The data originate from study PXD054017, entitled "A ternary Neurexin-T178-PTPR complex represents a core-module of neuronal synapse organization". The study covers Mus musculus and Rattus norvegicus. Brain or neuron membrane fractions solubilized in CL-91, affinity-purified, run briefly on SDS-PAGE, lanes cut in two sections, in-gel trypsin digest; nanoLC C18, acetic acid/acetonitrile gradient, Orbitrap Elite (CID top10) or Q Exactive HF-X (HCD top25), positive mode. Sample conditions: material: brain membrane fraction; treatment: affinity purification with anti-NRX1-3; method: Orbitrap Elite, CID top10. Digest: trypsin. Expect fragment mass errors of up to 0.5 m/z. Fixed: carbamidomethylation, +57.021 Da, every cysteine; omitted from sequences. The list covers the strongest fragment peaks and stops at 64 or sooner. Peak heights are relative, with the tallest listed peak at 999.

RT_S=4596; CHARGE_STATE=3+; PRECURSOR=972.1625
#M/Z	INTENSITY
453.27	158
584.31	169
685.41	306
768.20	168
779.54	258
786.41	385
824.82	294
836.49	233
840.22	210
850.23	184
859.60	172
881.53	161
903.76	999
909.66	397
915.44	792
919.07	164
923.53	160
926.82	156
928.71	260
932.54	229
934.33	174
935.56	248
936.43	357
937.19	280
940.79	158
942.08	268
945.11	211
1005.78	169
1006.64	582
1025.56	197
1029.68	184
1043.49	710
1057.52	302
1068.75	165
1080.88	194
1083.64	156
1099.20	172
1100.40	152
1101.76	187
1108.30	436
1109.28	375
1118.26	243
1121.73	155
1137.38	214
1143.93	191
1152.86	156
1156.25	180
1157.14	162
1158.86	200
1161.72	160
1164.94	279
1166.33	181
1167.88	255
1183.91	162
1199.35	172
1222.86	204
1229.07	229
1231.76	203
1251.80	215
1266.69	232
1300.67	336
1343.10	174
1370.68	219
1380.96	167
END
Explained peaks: 453.27 [y3]; 584.31 [y4]; 685.41 [y5]; 768.20 [y13++]; 779.54 [b8]; 786.41 [y6]; 824.82 [y14++]; 836.49 [b16++]; 881.53 [y15++]; 915.44 [y7]; 936.43 [b18++]; 1006.64 [b10]; 1043.49 [y8]; 1068.75 [y18++]; 1118.26 [y19++]; 1166.33 [b22++]; 1167.88 [y20++]; 1222.86 [b23-H2O++]; 1231.76 [b23++]; 1300.67 [y11]; 1370.68 [b25++]; 1380.96 [b13]
Assignment: GIPVDVVVNIFINSFGSIQETTMDYR - confident, 99%
Chemical formula: C131H204N32O41S | Monoisotopic mass: 2913.4582 Da | Precursor error: +2.5 ppm | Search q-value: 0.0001 | Precursor neutral mass: 2913.466 Da | Residues whose order the peaks leave open: G1-V6, N9-I10, S14-F15, S17-I18, D24-Y25